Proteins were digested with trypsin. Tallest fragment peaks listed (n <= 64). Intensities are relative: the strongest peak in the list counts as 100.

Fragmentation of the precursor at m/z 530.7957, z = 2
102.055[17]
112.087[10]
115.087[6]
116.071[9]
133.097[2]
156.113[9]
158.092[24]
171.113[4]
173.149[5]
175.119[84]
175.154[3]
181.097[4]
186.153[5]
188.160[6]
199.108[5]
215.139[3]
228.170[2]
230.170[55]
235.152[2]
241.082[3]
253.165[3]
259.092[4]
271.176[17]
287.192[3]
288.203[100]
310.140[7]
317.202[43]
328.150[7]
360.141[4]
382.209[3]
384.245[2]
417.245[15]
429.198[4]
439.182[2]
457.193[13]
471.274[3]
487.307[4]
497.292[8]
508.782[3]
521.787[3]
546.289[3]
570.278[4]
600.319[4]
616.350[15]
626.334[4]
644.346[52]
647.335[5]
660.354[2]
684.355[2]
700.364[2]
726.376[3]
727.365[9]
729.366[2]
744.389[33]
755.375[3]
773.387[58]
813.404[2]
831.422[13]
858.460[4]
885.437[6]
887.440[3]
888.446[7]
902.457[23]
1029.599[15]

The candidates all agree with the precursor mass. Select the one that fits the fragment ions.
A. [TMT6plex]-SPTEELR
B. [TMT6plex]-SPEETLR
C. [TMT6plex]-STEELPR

Candidate A: [TMT6plex]-SPTEELR. Number of matched b and y ions: 9 for A, 6 for B and 3 for C.

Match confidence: very high
Peak annotations:
m/z 102.06: E immonium
m/z 112.09: R-NH3 immonium
m/z 158.09: y1-NH3
m/z 171.11: int(PT-CO)
m/z 175.12: y1
m/z 181.10: int(PT-H2O)
m/z 199.11: int(PT)
m/z 230.17: intact tag
m/z 241.08: int(EE-H2O)
m/z 259.09: int(EE)
m/z 271.18: y2-NH3
m/z 288.20: y2
m/z 310.14: int(PTE-H2O)
m/z 317.20: b1
m/z 328.15: int(PTE)
m/z 360.14: int(TEE)
m/z 417.25: y3
m/z 457.19: int(PTEE)
m/z 487.31: a3
m/z 497.29: b3-H2O
m/z 521.79: prec-H2O²⁺
m/z 546.29: y4
m/z 570.28: int(PTEEL)
m/z 616.35: a4
m/z 626.33: b4-H2O
m/z 644.35: b4
m/z 647.34: y5
m/z 726.38: y6-H2O
m/z 727.37: y6-NH3
m/z 744.39: y6
m/z 755.38: b5-H2O
m/z 773.39: b5